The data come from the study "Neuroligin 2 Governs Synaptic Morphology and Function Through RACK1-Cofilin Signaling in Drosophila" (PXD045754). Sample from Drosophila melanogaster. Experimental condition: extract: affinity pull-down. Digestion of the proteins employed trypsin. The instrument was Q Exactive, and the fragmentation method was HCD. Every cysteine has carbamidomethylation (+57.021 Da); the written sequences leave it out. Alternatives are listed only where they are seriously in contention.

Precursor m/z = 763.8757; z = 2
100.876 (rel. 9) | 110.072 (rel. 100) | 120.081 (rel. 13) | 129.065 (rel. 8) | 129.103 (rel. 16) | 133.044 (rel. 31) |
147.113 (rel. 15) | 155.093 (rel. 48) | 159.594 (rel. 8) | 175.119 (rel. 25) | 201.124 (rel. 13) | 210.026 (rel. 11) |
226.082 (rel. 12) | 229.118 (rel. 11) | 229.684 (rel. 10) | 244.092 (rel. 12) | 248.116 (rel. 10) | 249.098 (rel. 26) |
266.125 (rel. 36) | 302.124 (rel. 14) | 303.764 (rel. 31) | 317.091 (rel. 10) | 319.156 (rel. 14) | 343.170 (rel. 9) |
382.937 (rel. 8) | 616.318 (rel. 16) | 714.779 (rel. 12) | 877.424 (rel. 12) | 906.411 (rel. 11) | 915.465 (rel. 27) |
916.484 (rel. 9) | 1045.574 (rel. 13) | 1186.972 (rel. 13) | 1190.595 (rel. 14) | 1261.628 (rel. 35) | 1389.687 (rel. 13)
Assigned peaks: [(175.119, "y1"), (616.318, "y6"), (915.465, "y9"), (1190.595, "y11"), (1261.628, "y12"), (1389.687, "y13"), (266.125, "b2"), (343.170, "y3-NH3"), (248.116, "b2-H2O"), (249.098, "b2-NH3"), (201.124, "EV-CO internal"), (229.118, "EV internal"), (110.072, "H immonium"), (120.081, "F immonium")]
Proposed sequence: HQAFQAEVAANQGR - very likely, 90%
Calculated monoisotopic mass: 1525.7386 Da; Precursor error: -1.1 ppm; Explained intensity: 52%; Bonds covered: 6 of 13; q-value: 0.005; From protein: Karst, isoform E (kst, A8JNJ6); Species: Drosophila melanogaster